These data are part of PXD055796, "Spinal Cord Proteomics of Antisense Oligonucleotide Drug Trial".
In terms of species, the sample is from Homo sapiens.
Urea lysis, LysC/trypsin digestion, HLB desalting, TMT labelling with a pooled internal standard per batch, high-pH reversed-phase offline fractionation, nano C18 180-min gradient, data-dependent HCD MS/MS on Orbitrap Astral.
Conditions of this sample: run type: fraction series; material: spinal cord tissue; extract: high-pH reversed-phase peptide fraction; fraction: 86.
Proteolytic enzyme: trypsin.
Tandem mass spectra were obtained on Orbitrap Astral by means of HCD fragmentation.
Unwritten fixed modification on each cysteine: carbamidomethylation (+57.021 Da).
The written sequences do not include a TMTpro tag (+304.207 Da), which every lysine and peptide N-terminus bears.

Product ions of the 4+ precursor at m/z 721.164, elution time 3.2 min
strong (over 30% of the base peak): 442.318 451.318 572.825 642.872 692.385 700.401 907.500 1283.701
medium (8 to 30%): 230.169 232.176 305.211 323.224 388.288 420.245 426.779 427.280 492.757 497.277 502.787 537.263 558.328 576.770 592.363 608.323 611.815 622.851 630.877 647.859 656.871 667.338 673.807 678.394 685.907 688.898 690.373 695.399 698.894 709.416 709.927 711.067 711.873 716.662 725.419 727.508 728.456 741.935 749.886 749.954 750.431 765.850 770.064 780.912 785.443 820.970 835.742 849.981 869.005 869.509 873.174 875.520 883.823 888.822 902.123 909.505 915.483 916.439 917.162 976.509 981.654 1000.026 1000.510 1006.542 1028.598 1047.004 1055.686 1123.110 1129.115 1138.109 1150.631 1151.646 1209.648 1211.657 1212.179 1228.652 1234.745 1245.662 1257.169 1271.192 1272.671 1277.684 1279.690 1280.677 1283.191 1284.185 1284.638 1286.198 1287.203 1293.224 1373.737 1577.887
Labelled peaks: 420.245 = b1, 426.779 = b2++, 427.280 = b2++ M+1, 442.318 = y2++, 451.318 = y1, 572.825 = b4++, 592.363 = y5++, 647.859 = b6-H2O++, 656.871 = b6++, 692.385 = b7++, 700.401 = y7++, 716.662 = parent-H2O++++, 725.419 = internal KYE, 741.935 = b8++, 749.954 = y8++, 785.443 = b9++, 820.970 = y10++, 869.509 = y11++, 1000.026 = b13++, 1006.542 = y13-H2O++, 1055.686 = y4
Candidate sequences:
1) DKYEPAAVSEQGDKK [confident, 99%]
Modified residues: only the fixed ones
Chemical formula: C103[13C]28H213N23[15N]8O39
Monoisotopic mass: 2880.6339 Da
Bond coverage: 12 of 14
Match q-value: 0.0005
Source protein: Sodium/potassium-transporting ATPase subunit alpha-1 (ATP1A1, P05023)
Residues: 8-22
Residues the ladder does not order: Y3-E4, G12-D13